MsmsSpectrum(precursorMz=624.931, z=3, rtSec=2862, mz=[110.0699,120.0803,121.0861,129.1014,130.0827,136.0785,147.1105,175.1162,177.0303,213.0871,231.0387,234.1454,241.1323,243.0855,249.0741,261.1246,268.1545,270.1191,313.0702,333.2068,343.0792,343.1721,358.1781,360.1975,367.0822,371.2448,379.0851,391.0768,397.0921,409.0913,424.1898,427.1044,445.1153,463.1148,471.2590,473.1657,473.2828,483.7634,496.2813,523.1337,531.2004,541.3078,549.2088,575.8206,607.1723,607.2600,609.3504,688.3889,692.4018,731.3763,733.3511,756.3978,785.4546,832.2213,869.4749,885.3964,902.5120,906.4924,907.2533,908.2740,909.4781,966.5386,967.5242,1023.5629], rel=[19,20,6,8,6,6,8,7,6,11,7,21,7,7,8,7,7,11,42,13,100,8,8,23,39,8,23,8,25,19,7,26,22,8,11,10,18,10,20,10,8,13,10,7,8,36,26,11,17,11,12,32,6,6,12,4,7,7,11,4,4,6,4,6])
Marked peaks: [(756.3978, "y6"), (609.3504, "y5"), (234.1454, "y2"), (496.2813, "y4"), (692.4018, "y6-CH4SO"), (333.2068, "y3"), (869.4749, "y7"), (907.2533, "b6"), (483.7634, "y8++"), (523.1337, "b2"), (129.1014, "y1-H2O"), (147.1105, "y1"), (358.1781, "internal PLM[+15.9949]"), (424.1898, "internal M[+15.9949]LY"), (136.0785, "Imm-Y"), (832.2213, "b5-H2O"), (966.5386, "y8"), (1023.5629, "y9")]
Matches:
#1 NC[+305.0682]DPDGPLM[+15.9949]LYVSK (very likely, 85%)
PTMs: glutathionylation on C2 and oxidation on M9; Elemental formula: C77H121N19O29S3

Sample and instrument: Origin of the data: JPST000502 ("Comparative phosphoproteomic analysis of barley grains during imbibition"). The study asks how after-ripening, which reduces grain dormancy, changes phosphosignaling in barley embryos during water imbibition. Freshly harvested and after-ripened half-grains were imbibed for 0, 1, 3 and 10 h, and the phosphoproteomes of the dissected embryos were compared. Conditions of this sample: organism: Hordeum vulgare; strain: Golden Promise; material: embryo; extract: phosphopeptide enrichment (HAMMOC, titania). Digestion enzyme: trypsin. Instrument used: TripleTOF 5600.